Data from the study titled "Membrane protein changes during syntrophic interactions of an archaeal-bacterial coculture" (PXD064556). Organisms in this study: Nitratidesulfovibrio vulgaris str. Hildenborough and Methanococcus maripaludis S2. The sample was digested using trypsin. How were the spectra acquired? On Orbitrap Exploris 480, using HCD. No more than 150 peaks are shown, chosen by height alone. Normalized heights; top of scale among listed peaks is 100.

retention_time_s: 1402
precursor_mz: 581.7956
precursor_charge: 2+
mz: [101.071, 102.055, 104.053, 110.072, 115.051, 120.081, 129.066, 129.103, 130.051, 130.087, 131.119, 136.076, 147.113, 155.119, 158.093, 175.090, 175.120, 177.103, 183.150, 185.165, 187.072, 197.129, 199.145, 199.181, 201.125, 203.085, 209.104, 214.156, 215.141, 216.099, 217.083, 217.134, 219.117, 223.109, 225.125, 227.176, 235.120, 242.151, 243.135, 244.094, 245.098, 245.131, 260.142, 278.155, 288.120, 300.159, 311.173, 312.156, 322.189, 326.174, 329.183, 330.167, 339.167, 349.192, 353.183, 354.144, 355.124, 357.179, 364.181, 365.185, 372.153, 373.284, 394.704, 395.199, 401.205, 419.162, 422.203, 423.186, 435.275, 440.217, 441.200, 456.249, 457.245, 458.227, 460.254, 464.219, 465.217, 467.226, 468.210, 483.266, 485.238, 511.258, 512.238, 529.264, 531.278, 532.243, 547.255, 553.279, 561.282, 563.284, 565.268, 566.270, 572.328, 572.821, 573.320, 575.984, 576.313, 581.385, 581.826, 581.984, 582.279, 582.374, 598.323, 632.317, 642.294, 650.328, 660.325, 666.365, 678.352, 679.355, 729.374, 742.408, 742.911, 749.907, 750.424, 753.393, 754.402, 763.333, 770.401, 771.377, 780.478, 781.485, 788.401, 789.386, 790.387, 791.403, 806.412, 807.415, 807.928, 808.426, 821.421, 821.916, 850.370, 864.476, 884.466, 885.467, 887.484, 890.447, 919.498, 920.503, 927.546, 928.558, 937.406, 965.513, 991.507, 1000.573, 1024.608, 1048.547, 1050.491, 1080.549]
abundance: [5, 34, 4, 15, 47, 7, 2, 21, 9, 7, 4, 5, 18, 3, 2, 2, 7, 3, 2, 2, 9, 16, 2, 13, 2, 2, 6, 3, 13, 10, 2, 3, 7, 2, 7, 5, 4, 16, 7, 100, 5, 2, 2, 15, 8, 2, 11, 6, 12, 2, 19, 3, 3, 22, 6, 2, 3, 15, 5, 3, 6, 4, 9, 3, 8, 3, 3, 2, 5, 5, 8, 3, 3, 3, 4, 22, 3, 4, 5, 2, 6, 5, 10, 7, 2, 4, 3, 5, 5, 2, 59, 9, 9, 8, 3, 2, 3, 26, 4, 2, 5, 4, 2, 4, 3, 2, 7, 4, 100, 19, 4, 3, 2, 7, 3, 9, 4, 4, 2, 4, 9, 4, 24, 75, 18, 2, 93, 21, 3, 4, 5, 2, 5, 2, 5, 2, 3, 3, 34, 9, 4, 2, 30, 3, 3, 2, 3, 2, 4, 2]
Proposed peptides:
1. GGEIQLTDAMK | almost certain
Calculated monoisotopic mass: 1161.5700 Da | Precursor error: +5.7 ppm | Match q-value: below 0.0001 | Protein's organism: Methanococcus maripaludis | Precursor neutral mass: 1161.577 Da | Order not shown by the fragments: none
Annotation: 678.352 y6; 244.094 b3; 806.412 y7; 789.386 y7-NH3; 565.268 y5; 115.051 b2; 919.498 y8; 102.055 E immonium; 788.401 y7-H2O; 349.192 y3; 464.219 y4; 129.103 y1-H2O; 807.415 y7 iso1; 679.355 y6 iso1; 329.183 a4; 147.113 y1; 790.387 y7-NH3 iso1; 197.129 int(LT-H2O); 242.151 int(IQ); 278.155 y2; 357.179 b4; 215.141 int(LT); 216.099 a3; 920.503 y8 iso1; 566.270 y5 iso1; 394.704 y7-H2O++; 187.072 int(GE); 288.120 int(TDA); 401.205 int(LTDA); 243.135 int(EI); 130.087 y1-NH3; 225.125 int(EI-H2O); 485.238 b5; 312.156 int(LTD-H2O); 245.098 b3 iso1; 101.071 Q immonium; 553.279 y10++; 468.210 b5-NH3; 460.254 y8++; 104.053 M immonium; 467.226 b5-H2O; 214.156 int(IQ-CO); 339.167 b4-H2O; 395.199 y7-NH3++; 547.255 y5-H2O; 419.162 int(TDAM); 457.245 a5; 330.167 int(LTD); 458.227 int(QLTD); 203.085 int(AM); 1048.547 y9; 260.142 y2-H2O; 175.090 int(AM-CO); 598.323 b6; 217.083 int(TD); 300.159 int(GEI)